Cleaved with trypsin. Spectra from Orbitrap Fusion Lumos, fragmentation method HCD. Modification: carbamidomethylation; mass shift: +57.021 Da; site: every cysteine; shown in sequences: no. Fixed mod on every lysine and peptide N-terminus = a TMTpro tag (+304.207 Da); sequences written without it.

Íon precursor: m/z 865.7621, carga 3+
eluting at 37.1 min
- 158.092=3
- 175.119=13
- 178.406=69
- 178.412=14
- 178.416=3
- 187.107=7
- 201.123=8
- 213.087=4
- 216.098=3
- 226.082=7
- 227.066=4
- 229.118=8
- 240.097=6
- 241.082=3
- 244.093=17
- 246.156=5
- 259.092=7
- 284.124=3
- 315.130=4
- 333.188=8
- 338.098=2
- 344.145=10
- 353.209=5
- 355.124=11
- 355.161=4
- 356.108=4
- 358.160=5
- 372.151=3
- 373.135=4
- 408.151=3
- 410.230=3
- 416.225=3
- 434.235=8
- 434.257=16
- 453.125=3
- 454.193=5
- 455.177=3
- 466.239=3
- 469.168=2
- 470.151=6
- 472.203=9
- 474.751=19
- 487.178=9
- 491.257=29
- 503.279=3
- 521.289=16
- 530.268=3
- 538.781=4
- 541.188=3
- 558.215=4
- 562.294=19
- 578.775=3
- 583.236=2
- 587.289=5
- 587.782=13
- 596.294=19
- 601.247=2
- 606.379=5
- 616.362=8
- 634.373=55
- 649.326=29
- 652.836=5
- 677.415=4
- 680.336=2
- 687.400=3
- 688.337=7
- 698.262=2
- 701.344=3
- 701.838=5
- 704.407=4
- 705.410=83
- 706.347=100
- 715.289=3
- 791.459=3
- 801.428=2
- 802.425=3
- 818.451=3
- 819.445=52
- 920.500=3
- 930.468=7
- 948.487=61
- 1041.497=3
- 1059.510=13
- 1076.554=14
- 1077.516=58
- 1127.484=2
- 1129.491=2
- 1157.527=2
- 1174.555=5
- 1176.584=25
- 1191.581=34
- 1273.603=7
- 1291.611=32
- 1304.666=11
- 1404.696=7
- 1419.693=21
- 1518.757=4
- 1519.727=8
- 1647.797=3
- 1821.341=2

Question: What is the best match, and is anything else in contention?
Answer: ESLANEQDLDVEELGSAGTSAR (99%)

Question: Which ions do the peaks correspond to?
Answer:
158.092  y1-NH3
175.119  y1
201.123  internal SL
216.098  internal GSA
226.082  internal NE-H2O
229.118  internal DL
241.082  internal EE-H2O
244.093  internal NE
246.156  y2
259.092  internal EE
315.130  internal ANE
333.188  y3
344.145  internal DLD
355.124  internal EQD-H2O
358.160  internal VEE
372.151  internal NEQ
373.135  internal EQD
416.225  y4-H2O
434.235  y4
434.257  b1
472.203  internal QDLD
487.178  internal NEQD
491.257  y5
503.279  b2-H2O
521.289  b2
562.294  y6
606.379  a3
616.362  b3-H2O
634.373  b3
649.326  y7
677.415  a4
687.400  b4-H2O
688.337  y8-H2O
705.410  b4
706.347  y8
791.459  a5
802.425  b5-NH3
819.445  b5
920.500  a6
948.487  b6
1076.554  b7
1077.516  y11
1174.555  b8-NH3
1176.584  y12
1191.581  b8
1273.603  y13-H2O
1291.611  y13
1304.666  b9
1404.696  y14
1419.693  b10
1518.757  b11
1519.727  y15
1647.797  b12

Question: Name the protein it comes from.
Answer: Helicase ARIP4 (RAD54L2, Q9Y4B4), residues 635 to 656.